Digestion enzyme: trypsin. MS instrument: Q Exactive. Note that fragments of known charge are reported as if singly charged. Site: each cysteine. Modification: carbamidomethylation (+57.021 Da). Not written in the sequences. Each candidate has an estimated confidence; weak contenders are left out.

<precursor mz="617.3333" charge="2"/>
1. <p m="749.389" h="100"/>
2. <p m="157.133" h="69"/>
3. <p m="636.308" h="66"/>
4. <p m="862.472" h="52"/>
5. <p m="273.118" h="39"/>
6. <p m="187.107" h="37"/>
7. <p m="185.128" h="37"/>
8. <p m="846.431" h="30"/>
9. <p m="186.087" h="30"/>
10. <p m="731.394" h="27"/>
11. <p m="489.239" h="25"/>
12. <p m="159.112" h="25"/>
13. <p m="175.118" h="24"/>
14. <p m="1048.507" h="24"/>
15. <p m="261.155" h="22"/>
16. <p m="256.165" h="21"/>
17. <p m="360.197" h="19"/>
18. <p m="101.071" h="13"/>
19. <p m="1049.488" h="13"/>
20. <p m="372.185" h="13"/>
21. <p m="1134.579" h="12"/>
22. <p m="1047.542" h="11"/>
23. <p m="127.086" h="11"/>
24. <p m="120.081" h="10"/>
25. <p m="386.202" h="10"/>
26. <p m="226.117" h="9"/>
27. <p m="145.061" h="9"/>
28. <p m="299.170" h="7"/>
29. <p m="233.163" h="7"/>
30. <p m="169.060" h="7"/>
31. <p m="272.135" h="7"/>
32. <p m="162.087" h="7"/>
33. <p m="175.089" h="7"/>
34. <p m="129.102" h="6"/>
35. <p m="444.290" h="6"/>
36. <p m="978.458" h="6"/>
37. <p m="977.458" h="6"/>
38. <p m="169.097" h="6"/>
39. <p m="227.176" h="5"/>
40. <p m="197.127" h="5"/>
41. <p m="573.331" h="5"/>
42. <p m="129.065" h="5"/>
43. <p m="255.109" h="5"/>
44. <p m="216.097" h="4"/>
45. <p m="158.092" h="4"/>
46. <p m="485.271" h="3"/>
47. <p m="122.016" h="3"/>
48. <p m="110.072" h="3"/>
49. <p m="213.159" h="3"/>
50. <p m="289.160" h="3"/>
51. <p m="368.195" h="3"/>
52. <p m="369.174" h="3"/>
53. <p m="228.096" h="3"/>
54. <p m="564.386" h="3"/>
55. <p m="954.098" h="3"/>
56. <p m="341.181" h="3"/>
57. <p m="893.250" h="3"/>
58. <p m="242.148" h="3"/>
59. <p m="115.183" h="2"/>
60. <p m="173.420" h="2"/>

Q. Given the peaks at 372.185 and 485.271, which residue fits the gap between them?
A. With a residue mass of 113.084, leucine or isoleucine (L/I) matches the gap of 113.086.

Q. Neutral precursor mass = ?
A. Mass (neutral) 1232.652 Da, computed as (m/z − 1.00728) × 2.

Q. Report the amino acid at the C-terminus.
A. Residue: arginine (R).

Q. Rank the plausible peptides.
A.
#1 VSGQILFEANR	0.99

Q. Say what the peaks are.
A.
m/z 175.118: y1
m/z 289.160: y2
m/z 360.197: y3
m/z 489.239: y4
m/z 636.308: y5
m/z 749.389: y6
m/z 862.472: y7
m/z 1047.542: y9
m/z 1134.579: y10
m/z 187.107: b2
m/z 372.185: b4
m/z 485.271: b5
m/z 158.092: y1-17
m/z 272.135: y2-17
m/z 169.097: b2-18
m/z 226.117: b3-18
m/z 159.112: a2
m/z 145.061: SG internal
m/z 186.087: GQ internal
m/z 227.176: IL internal
m/z 242.148: QI internal
m/z 255.109: SGQ-18 internal
m/z 273.118: SGQ internal
m/z 299.170: GQI internal
m/z 386.202: SGQI internal
m/z 101.071: imm(Q)
m/z 120.081: imm(F)

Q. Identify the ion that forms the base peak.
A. m/z 749.389 corresponds to y6, i.e. the last 6 residues (LFEANR), charge 1+.

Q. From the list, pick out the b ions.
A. b2, b4 and b5.